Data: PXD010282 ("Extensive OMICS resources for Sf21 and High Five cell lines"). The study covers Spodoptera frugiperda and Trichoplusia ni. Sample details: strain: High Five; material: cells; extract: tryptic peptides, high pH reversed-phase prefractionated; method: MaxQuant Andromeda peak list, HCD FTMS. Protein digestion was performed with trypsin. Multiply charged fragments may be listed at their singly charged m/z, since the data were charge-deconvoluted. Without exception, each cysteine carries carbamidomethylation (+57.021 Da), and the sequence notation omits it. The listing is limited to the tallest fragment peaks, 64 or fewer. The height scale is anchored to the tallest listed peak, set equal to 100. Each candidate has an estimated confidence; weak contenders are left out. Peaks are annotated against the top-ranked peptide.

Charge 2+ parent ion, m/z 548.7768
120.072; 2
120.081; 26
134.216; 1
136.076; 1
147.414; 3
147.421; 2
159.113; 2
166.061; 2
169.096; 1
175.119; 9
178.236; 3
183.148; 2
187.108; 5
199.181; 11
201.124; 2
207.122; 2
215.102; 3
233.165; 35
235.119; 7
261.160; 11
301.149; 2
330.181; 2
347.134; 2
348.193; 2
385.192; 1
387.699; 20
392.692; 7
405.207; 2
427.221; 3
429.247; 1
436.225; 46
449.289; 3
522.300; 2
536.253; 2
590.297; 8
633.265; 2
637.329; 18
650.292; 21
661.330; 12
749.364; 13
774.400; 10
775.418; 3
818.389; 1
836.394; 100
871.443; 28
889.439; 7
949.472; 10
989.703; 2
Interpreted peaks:
120.081 → immonium F
159.113 → int(SV-CO)
169.096 → int(SV-H2O)
175.119 → y1
187.108 → int(SV)
201.124 → int(LS)
233.165 → a2
261.160 → b2
301.149 → int(SVN)
330.181 → b3-H2O
348.193 → b3
405.207 → y3
429.247 → b4-H2O
536.253 → y4
633.265 → y5-NH3
650.292 → y5
749.364 → y6
818.389 → y7-H2O
836.394 → y7
949.472 → y8
Suggested sequence: FLSVNMTER
Estimated probability: 0.99
Mods: none | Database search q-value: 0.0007 | Source protein: RNA 3'-terminal phosphate cyclase (LOC113505419, A0A7E5WSU3) | Protein positions: 178-186 | Measured neutral mass: 1095.539 Da | Order taken from the database: T7-E8